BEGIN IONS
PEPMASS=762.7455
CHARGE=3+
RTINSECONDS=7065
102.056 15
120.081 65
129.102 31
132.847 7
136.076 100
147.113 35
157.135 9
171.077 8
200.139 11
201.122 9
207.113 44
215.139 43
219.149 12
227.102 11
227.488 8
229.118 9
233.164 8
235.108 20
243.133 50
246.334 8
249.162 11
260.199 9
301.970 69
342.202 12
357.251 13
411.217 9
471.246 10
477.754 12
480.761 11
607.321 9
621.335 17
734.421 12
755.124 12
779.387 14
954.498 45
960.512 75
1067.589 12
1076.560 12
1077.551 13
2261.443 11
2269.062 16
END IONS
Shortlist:
- EGALHVLYALASTPELAW(kyn)AAAK 35%
Observed mass: 2285.215 Da
Labelled peaks: {"102.056": "a1+", "129.102": "y1-H2O+", "136.076": "immonium Y", "147.113": "y1+", "200.139": "y2-H2O+", "201.122": "y2-NH3+", "477.754": "b9++", "480.761": "y9++", "607.321": "b6+", "621.335": "y6+", "734.421": "y7+", "954.498": "b9+", "960.512": "y9+", "1067.589": "b10+"}

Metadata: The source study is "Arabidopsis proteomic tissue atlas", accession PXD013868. In terms of species, the sample is from Arabidopsis thaliana. Sample details: strain: Columbia-0; genotype: wild type. Protease for the digest: trypsin. MS instrument: Q Exactive HF | fragmentation: HCD.